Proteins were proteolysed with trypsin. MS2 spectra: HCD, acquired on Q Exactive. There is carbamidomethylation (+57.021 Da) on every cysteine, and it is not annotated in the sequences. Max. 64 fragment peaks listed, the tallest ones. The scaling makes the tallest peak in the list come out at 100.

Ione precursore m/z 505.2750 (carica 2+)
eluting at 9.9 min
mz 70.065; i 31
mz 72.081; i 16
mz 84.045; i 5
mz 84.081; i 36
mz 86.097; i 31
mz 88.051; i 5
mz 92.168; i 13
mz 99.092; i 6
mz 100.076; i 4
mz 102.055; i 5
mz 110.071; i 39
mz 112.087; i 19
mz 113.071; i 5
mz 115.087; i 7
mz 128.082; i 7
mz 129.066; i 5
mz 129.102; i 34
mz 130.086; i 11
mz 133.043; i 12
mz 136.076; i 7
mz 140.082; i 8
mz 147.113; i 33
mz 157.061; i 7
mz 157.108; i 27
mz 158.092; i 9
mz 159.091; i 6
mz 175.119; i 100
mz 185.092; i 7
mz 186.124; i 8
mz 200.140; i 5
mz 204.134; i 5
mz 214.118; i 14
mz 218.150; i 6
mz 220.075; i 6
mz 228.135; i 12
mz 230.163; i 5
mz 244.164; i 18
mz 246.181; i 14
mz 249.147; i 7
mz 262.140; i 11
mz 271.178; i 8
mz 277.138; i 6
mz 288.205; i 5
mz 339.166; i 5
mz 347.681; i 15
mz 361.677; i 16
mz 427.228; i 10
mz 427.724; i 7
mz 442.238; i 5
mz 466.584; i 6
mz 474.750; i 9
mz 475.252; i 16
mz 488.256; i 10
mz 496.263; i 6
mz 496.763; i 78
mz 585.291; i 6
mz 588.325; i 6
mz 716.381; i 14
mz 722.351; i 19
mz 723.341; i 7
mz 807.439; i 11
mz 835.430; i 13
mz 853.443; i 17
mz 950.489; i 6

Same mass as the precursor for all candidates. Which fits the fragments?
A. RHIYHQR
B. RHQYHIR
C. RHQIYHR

B, which is RHQYHIR.

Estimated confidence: secure
Fragment ions: Q-NH3 immonium 84.045, L/I immonium 86.097, H immonium 110.071, R-NH3 immonium 112.087, Y immonium 136.076, y1-H2O 157.108, y1-NH3 158.092, y1 175.119, y2-NH3 271.178, b2-NH3 277.138, y2 288.205, b5++ 361.677, y6++ 427.228, precursor-H2O++ 496.263, precursor-NH3++ 496.763, b4 585.291, y4 588.325, y5 716.381, b5 722.351, a6 807.439, b6 835.430, y6 853.443